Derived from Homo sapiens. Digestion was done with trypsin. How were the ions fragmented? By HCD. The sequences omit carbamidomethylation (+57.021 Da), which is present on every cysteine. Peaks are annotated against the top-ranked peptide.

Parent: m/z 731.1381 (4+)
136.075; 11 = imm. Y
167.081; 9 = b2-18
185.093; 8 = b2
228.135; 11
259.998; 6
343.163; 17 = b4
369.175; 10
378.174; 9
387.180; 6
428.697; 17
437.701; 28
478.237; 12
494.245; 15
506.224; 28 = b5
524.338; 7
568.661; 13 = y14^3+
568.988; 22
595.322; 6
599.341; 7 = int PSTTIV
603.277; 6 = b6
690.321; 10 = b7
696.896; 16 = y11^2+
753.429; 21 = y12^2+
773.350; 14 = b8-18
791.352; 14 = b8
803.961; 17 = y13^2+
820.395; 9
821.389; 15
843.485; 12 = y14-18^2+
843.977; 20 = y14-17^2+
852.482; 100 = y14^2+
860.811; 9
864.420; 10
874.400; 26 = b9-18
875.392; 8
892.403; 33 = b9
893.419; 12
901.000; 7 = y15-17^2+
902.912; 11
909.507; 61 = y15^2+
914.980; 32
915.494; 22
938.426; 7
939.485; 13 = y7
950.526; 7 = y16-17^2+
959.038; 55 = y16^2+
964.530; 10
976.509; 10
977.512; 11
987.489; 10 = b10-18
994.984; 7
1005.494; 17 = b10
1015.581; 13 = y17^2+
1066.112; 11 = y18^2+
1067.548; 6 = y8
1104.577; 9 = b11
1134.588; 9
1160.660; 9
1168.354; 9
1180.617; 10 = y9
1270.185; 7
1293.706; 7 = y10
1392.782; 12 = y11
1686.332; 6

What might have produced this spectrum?
PSSAYPSTTIVNPTIVLLQHNREQQK
How sure: 99%

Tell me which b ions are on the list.
b2, b4, b5, b6, b7, b8, b9, b10 and b11.

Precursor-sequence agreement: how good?
The m/z should be 731.1424 in theory, so the error is -5.9 ppm.

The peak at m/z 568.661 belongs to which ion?
m/z 568.661: y14^3+, the last 14 residues (PTIVLLQHNREQQK), charge 3+.

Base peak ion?
m/z 852.482 is assigned as y14^2+, that is, the last 14 residues (PTIVLLQHNREQQK), charge 2+.